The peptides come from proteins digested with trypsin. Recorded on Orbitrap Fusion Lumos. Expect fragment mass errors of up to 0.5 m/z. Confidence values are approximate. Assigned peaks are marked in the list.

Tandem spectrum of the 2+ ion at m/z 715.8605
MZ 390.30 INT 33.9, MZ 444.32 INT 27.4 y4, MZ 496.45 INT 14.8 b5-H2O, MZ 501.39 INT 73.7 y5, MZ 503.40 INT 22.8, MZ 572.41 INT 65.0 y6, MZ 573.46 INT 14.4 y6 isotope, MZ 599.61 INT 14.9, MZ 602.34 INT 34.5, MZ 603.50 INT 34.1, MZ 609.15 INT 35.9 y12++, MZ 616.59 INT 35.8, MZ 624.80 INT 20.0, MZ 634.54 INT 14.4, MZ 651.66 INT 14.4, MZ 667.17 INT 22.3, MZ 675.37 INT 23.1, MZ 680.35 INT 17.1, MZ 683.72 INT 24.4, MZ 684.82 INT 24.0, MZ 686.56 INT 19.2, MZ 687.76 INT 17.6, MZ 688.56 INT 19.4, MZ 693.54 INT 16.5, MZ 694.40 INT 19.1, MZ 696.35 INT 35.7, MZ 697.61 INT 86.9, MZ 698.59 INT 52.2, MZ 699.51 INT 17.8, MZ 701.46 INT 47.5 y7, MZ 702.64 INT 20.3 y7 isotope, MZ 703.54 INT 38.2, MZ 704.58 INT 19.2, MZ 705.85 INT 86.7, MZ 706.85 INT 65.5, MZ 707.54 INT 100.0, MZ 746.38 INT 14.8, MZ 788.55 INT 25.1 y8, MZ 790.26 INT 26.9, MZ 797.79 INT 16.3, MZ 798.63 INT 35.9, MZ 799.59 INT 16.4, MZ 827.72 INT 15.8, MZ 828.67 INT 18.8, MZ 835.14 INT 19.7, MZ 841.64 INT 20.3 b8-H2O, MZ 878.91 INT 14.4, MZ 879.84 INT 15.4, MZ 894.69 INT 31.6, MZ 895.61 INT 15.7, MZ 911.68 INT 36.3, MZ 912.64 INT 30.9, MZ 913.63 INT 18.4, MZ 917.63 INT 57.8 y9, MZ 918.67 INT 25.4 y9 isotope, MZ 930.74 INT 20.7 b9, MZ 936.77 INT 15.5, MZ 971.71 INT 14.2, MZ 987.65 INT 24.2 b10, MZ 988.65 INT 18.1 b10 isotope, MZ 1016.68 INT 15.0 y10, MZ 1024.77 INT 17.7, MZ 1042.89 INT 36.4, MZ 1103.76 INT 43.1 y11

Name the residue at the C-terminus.
R = arginine.

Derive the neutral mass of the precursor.
1429.706 Da [(m/z − 1.00728) × 2].

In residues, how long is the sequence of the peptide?
It contains 14 residues.

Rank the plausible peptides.
1) TLISVESEAGPDGR	0.99